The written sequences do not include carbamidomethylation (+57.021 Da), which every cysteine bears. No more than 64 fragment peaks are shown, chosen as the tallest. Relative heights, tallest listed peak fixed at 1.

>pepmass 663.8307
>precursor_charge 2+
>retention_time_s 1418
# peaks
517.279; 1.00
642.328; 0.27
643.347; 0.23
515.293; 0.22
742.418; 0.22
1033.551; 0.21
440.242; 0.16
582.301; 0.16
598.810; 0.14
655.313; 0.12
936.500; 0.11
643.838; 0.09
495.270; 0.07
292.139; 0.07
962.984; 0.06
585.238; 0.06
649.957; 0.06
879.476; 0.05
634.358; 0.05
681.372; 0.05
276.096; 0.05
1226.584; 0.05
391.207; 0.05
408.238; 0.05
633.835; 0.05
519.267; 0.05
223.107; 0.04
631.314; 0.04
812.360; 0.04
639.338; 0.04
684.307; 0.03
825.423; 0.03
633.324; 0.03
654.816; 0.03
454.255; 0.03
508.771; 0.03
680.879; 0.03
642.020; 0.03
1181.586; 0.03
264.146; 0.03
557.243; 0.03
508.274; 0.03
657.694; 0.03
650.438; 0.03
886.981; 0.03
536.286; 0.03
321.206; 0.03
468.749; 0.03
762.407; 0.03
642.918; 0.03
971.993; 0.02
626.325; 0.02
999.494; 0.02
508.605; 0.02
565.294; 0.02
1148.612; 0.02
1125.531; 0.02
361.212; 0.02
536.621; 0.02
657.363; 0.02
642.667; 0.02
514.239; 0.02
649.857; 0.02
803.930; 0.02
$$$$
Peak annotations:
276.096 b2-H2O
292.139 internal PGH
391.207 internal PGHV
440.242 y8 2+
468.749 y9 2+
508.274 y10-H2O 2+
508.771 y10-NH3 2+
515.293 y5
517.279 y10 2+
519.267 internal PGHVQ
557.243 a5
585.238 b5
598.810 y11 2+
626.325 y6-NH3
643.347 y6
655.313 parent-NH3 2+
684.307 b6
742.418 y7
812.360 b7
879.476 y8
936.500 y9
1033.551 y10
Sequence: [+43.0058]-SYPGHVQPATAR
Chance of being right: 99%
Molecular formula: C57H87N19O18
Theoretical neutral mass: 1325.6476 Da
Intensity explained: 62%
Bond coverage: 7 of 11
Source protein: Protein Hook homolog 3 (HOOK3, Q86VS8)
Order taken from the database: P8-R12

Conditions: organism=Homo sapiens. Recorded for this sample: strain: BT-474; material: cultured breast cancer cells; extract: full proteome, hydrophilic strong anion exchange fractionation; fraction: 2. Proteolytic enzyme: trypsin. The method of fragmentation was HCD.